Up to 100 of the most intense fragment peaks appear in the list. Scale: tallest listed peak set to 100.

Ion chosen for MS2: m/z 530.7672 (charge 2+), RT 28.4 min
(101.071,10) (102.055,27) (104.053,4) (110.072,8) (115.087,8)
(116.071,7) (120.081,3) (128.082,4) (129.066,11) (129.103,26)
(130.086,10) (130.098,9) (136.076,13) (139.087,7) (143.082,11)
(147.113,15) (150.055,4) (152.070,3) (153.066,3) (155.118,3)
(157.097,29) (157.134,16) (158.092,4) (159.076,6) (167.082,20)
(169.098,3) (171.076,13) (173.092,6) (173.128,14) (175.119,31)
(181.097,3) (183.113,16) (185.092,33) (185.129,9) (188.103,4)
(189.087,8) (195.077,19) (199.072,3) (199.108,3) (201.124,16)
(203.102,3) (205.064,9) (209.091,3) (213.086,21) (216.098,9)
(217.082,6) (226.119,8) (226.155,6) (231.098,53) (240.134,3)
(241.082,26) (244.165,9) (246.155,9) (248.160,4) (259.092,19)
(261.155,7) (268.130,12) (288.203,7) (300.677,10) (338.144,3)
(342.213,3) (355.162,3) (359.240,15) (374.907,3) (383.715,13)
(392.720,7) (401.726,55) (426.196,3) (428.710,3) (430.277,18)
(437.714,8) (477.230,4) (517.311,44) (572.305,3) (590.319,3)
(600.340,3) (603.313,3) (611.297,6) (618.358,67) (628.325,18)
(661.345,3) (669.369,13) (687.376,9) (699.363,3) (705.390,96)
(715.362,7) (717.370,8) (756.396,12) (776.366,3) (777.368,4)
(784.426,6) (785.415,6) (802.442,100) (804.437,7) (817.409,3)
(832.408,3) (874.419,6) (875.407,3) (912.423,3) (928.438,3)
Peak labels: y8 = 802.442, y7 = 705.390, y6 = 618.358, y8 2+ = 401.726, a2 = 231.098, y5 = 517.311, PS internal = 185.092, y1 = 175.119, PS-CO internal = 157.097, a1 = 102.055, b2-H2O = 241.082, PS-H2O internal = 167.082, b2 = 259.092, y4 = 430.277, AL-CO internal = 157.134, y3 = 359.240, ST-H2O internal = 171.076, y6-H2O 2+ = 300.677, AL internal = 185.129, y2 = 246.155, y7-H2O = 687.376, ST internal = 189.087, y8-H2O 2+ = 392.720, y8-H2O = 784.426, SA internal = 159.076, y8-NH3 = 785.415, y1-NH3 = 158.092, y3-NH3 = 342.213
Peptide call: EEPSTSALAR
Confidence in the match: 0.99
Lower-ranked matches: -
Modified residues: none
Calculated mass: 1059.5197 Da
Error: +0.2 ppm
Bonds covered: 8 of 9
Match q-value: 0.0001
Species: Drosophila melanogaster
Order not fixed by the main ion series: none

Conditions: Source species: Drosophila melanogaster. For digestion, trypsin was used. The spectra come from Q Exactive, and fragmentation was by HCD.